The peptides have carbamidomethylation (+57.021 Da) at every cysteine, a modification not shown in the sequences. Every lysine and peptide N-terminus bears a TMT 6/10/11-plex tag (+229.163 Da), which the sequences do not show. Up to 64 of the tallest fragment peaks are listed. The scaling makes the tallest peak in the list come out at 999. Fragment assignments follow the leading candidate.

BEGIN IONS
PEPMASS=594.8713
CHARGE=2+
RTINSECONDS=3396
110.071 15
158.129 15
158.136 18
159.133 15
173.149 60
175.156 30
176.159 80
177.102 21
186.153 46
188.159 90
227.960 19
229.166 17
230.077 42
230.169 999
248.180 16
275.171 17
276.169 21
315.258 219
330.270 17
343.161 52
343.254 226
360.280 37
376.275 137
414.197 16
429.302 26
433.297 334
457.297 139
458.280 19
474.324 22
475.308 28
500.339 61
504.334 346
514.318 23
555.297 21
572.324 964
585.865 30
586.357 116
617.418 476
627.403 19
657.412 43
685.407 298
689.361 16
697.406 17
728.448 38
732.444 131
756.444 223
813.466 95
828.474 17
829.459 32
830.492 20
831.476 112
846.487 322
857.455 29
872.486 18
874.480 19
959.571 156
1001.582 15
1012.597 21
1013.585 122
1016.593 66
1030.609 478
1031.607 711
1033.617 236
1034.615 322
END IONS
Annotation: 230.08 is internal-ND; 230.17 is cleaved tag; 315.26 is a1; 343.16 is internal-NDL; 343.25 is b1; 376.28 is y1; 414.20 is internal-NDLA; 429.30 is a2; 433.30 is y2; 457.30 is b2; 504.33 is y3; 555.30 is b3-NH3; 572.32 is b3; 585.87 is precursor-H2O^2; 586.36 is precursor-NH3^2; 617.42 is y4; 657.41 is a4; 685.41 is b4; 728.45 is a5; 732.44 is y5; 756.44 is b5; 813.47 is b6; 828.47 is y6-H2O; 829.46 is y6-NH3; 846.49 is y6
Top hit: LNDLAGK, near certain, 99%
Modified residues: only the fixed ones | Elemental formula: C47[13C]8H95N11[15N]2O15 | Theoretical neutral mass: 1187.7280 Da | Precursor error: +0.1 ppm | Explained intensity: 64% | Backbone bonds with an ion: 6 of 6 | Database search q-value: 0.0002 | Source protein: Prohibitin (Phb2, A8DYI6) | Protein positions: 6-12 | Taxon: Drosophila melanogaster | Measured neutral mass: 1187.728 Da

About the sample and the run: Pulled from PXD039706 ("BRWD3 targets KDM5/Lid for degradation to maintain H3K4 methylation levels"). Sample source (organism): Drosophila melanogaster. The study asks how the Cul4-DDB1 substrate receptor BRWD3 controls H3K4 methylation in Drosophila. Anti-HA immunoprecipitates from embryos expressing BRWD3-HA and from Oregon-R control embryos (three biological replicates each) were TMT-labelled, pooled and analysed together to find BRWD3 interactors. The protease here was trypsin. The fragmentation method was HCD, and the measurements were made on Orbitrap Fusion.